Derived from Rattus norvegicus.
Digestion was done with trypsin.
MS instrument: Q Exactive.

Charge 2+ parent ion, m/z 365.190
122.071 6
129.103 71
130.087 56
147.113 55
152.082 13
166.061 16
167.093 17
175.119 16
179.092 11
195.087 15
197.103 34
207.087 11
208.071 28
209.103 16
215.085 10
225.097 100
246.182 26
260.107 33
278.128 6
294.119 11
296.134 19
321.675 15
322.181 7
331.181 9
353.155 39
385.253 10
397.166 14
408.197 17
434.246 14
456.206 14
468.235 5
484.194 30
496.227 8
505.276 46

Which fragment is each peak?
m/z 129.103: y1-H2O
m/z 130.087: y1-NH3
m/z 147.113: y1
m/z 197.103: a2
m/z 207.087: b2-H2O
m/z 209.103: internal HA
m/z 225.097: b2
m/z 246.182: y2
m/z 260.107: internal AGM
m/z 278.128: b3-H2O
m/z 296.134: b3
m/z 321.675: y6^2
m/z 353.155: b4
m/z 397.166: internal HAGM
m/z 434.246: y4
m/z 484.194: b5
m/z 505.276: y5

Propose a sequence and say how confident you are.
SHAGMVK
Conf.: almost certain, 99%

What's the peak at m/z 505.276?
m/z 505.276 is labelled y5, which refers to the last 5 residues (AGMVK), charge 1+.

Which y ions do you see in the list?
y1, y2, y4, y5 and y6.

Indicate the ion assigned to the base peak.
Ion: b2. m/z: 225.097. Corresponds to the first 2 residues (SH), charge 1+.